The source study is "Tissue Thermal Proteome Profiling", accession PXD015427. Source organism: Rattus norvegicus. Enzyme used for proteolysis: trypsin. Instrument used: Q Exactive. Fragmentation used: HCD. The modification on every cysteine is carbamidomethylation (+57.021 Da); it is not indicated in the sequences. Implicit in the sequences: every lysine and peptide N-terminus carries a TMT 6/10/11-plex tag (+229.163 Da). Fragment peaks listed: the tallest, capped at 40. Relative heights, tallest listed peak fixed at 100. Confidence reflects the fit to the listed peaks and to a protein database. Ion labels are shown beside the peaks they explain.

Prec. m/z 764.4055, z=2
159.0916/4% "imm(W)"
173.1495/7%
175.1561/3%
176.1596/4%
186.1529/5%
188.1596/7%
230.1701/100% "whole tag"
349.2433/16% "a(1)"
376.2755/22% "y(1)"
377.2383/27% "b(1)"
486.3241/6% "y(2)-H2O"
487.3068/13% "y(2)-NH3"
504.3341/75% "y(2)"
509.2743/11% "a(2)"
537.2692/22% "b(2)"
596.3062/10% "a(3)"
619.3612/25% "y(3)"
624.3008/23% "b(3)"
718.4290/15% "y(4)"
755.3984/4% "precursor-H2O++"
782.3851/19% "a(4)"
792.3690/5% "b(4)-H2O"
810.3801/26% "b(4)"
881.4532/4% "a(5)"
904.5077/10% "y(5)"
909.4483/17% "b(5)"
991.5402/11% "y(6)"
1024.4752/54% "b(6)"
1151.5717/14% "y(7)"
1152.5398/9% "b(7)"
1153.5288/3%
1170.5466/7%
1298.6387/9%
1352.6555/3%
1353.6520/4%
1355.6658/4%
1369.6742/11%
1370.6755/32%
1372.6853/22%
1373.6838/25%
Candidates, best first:
- FCSWVDQK: confident
Modified residues: only the fixed ones
Chemical formula: C64[13C]8H108N14[15N]2O18S
Calculated mass: 1526.7957 Da
Error: +0.5 ppm
Share of listed intensity explained: 79%
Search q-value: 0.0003
Neutral mass: 1526.796 Da